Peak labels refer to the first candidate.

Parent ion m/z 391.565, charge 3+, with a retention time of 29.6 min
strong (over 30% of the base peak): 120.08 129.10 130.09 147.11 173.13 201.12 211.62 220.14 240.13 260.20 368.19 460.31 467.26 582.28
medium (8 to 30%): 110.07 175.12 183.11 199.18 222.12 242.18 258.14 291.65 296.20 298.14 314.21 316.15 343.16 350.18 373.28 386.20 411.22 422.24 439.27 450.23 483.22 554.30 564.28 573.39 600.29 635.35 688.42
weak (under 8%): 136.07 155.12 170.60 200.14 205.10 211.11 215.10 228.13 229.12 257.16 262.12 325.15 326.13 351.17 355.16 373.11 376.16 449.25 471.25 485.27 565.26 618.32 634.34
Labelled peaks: {"129.10": "y1-H2O", "130.09": "y1-NH3", "147.11": "y1", "173.13": "internal-IS-CO", "183.11": "internal-IS-H2O", "200.14": "internal-QV-CO", "201.12": "internal-IS", "215.10": "internal-VD", "228.13": "internal-QV", "229.12": "internal-DI", "240.13": "b2-H2O", "242.18": "y2-H2O", "257.16": "internal-KQ", "258.14": "b2", "260.20": "y2", "291.65": "b5-H2O++", "296.20": "internal-ISL-H2O", "298.14": "internal-DIS-H2O", "314.21": "internal-ISL", "316.15": "internal-DIS", "343.16": "internal-QVD", "368.19": "b3-H2O", "373.28": "y3", "386.20": "b3", "460.31": "y4", "467.26": "b4-H2O", "471.25": "internal-KQVD", "485.27": "b4", "573.39": "y5", "582.28": "b5-H2O", "600.29": "b5", "688.42": "y6"}
Match: EKQVDISLIK
Reliability: confident, 99%
Also possible: nothing close
Modified residues: none
Chemical formula: C52H93N13O17
Explained intensity: 68%
Bonds covered: 8 of 9
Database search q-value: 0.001
Precursor neutral mass: 1171.673 Da
Residues whose order the peaks leave open: E1-K2

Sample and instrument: Digestion: trypsin. Acquisition details: instrument Orbitrap Exploris 480, fragmentation HCD.